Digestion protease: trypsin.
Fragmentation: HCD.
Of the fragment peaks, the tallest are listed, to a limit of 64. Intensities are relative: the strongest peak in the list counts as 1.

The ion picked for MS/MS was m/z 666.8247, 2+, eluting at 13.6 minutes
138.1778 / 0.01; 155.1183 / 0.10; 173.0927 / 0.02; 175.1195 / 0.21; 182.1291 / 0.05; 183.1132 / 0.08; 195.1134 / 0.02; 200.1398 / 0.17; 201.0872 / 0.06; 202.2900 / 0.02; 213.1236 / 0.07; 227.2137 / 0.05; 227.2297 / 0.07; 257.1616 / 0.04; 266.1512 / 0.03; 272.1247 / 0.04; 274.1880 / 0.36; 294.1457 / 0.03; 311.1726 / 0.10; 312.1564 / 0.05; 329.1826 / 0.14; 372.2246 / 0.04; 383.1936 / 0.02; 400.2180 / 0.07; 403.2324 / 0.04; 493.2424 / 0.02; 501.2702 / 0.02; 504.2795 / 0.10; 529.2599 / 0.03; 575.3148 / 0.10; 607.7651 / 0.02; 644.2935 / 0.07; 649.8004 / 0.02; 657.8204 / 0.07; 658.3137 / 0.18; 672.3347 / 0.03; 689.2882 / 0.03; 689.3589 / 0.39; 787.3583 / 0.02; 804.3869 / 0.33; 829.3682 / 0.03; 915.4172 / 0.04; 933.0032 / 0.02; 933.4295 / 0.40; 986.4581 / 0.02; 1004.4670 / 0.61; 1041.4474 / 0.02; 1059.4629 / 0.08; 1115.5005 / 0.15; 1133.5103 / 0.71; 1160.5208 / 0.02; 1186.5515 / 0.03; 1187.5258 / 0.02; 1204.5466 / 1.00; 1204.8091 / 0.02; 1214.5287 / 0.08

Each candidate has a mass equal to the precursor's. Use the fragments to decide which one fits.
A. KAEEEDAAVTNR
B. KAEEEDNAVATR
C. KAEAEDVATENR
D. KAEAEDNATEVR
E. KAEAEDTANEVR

D - KAEAEDNATEVR. How many b and y ions does each candidate match? 6 for A, 7 for B, 12 for C, 18 for D and 15 for E.

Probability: 0.99
Peak annotations:
  1204.55 y11
  1133.51 y10
  1004.47 y9
  933.43 y8
  689.36 y6
  274.19 y2
  804.39 y7
  175.12 y1
  658.31 precursor-NH3 2+
  200.14 b2
  1115.50 y10-H2O
  329.18 b3
  311.17 b3-H2O
  504.28 y4
  575.31 y5
  1059.46 b10
  183.11 b2-NH3
  657.82 precursor-H2O 2+
  644.29 b6
  400.22 b4
  201.09 AE internal
  182.13 b2-H2O
  312.16 b3-NH3
  372.22 a4
  403.23 y3
  257.16 y2-NH3
  915.42 y8-H2O
  272.12 AEA internal
  829.37 b8
  672.33 y6-NH3
  529.26 b5
  1041.45 b10-H2O
  787.36 y7-NH3
  986.46 y9-H2O
  173.09 AT internal
  501.27 a5
  1187.53 y11-NH3
  383.19 b4-NH3